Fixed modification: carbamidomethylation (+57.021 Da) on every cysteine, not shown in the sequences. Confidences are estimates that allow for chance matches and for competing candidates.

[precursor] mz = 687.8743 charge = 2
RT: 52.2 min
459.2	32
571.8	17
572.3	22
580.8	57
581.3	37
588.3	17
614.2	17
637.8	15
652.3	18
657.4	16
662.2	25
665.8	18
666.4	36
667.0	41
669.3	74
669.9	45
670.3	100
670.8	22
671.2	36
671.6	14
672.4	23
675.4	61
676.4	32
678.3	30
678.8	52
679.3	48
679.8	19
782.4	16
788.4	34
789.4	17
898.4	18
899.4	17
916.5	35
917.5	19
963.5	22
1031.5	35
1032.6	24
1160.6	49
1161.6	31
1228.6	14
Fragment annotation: 459.2 (y4 or b4); 571.8 (y10-18^2); 580.8 (y10^2); 588.3 (y5); 637.8 (y11^2); 657.4 (y6-18); 675.4 (y6); 676.4 (y6 isotope); 678.8 (precursor-18^2); 788.4 (y7); 789.4 (y7 isotope); 898.4 (b8-18); 916.5 (y8); 917.5 (y8 isotope); 1031.5 (y9); 1032.6 (y9 isotope); 1160.6 (y10); 1161.6 (y10 isotope); 1228.6 (b11)
Assignment: TLEDQLSEIKAK - secure, 99%
Calculated monoisotopic mass: 1373.7402 Da
Precursor error: -4.5 ppm
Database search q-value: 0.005
Observed mass: 1373.734 Da

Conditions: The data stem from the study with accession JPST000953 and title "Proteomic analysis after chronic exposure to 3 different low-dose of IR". Experimental condition: organism: Oryzias latipes; material: whole body. Proteolysis: trypsin. Fragments were measured at unit resolution, so match them within 0.5 m/z.